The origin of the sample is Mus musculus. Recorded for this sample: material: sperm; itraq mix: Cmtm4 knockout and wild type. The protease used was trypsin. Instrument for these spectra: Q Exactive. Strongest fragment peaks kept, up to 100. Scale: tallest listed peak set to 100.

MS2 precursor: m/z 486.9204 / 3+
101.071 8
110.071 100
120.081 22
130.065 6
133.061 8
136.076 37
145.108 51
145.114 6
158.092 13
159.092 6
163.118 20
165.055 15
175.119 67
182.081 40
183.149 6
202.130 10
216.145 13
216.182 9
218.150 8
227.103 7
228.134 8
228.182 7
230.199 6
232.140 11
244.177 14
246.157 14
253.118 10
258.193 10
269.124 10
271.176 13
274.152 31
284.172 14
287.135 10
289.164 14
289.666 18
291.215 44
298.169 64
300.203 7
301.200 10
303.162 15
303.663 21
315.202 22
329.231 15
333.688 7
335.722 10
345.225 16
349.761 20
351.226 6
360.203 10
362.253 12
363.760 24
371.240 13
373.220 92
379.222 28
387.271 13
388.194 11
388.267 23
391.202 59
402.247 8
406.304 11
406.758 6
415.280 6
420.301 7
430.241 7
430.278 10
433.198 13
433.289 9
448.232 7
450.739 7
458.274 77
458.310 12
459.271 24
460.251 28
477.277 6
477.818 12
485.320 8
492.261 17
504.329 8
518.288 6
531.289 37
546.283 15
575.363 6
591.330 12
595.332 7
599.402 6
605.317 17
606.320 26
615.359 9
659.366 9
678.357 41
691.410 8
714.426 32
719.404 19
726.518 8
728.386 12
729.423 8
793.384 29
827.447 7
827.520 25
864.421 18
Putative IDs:
* (+144.10)-AIEHADFAGVER | confident, 99%
Modified residues: an iTRAQ 4-plex tag on the N-terminus; Molecular formula: C61[13C]3H99N18[15N]O20; Mass error: +0.6 ppm; Intensity explained: 38%; Source protein: T-complex protein 1 subunit beta (Cct2, P80314); Protein positions: 311-322; Protein's organism: Mus musculus; Precursor neutral mass: 1457.739 Da; Stretches of unproven order: G9-E11
Identified fragments: 175.119 -> y1 | 460.251 -> y4 | 531.289 -> y5 | 678.357 -> y6 | 793.384 -> y7 | 864.421 -> y8 | 216.145 -> b1 | 329.231 -> b2 | 458.274 -> b3 | 595.332 -> b4 | 298.169 -> b4^2 | 333.688 -> b5^2 | 391.202 -> b6^2 | 158.092 -> y1-NH3 | 287.135 -> y2-NH3 | 388.194 -> y7-H2O^2 | 289.164 -> b4-H2O^2 | 430.278 -> a3 | 228.134 -> internal-AGV | 110.071 -> H immonium | 120.081 -> F immonium | 145.108 -> tag ion